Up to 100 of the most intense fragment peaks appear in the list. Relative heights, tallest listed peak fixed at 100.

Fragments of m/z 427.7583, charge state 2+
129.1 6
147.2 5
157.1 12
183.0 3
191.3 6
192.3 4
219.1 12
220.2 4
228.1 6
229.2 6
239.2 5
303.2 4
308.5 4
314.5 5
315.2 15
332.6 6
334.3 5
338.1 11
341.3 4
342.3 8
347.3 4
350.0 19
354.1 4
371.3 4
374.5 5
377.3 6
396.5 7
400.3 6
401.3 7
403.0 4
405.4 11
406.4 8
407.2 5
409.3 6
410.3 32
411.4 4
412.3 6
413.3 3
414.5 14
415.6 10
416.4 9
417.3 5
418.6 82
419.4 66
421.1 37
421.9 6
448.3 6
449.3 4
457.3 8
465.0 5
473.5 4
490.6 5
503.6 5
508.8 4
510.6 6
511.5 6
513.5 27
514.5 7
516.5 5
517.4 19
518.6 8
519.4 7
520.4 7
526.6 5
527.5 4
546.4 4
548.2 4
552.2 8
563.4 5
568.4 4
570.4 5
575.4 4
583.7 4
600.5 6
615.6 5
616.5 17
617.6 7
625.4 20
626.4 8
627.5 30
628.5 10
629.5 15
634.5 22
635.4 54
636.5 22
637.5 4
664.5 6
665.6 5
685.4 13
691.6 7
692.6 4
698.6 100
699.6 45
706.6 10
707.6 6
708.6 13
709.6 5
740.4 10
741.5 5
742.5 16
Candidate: GVANPIGVK (98%)
Modifications: none | Formula: C38H67N11O11 | Theoretical neutral mass: 853.5022 Da | Precursor error: -0.1 ppm | Share of listed intensity explained: 31% | Bonds covered: 5 of 8 | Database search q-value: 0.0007 | Order taken from the database: G1-V2, I6-V8
Peak identities: 147.2 (y1) | 342.3 (b4) | 350.0 (y7^2+) | 416.4 (y4) | 418.6 (prec-H2O^2+) | 513.5 (y5) | 514.5 (y5 isotope) | 627.5 (y6) | 628.5 (y6 isotope) | 698.6 (y7) | 699.6 (y7 isotope) | 708.6 (b8) | 709.6 (b8 isotope)

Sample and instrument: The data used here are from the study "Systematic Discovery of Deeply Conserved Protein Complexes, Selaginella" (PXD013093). Sample origin: Selaginella moellendorffii. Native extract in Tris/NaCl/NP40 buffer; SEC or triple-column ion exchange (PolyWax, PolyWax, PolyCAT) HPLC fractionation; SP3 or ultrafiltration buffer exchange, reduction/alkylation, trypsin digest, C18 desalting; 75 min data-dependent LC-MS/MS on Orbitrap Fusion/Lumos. Enzyme used for proteolysis: trypsin. The mass spectrometer was Orbitrap Fusion Lumos. MS2 resolution: low (0.5 m/z tolerance).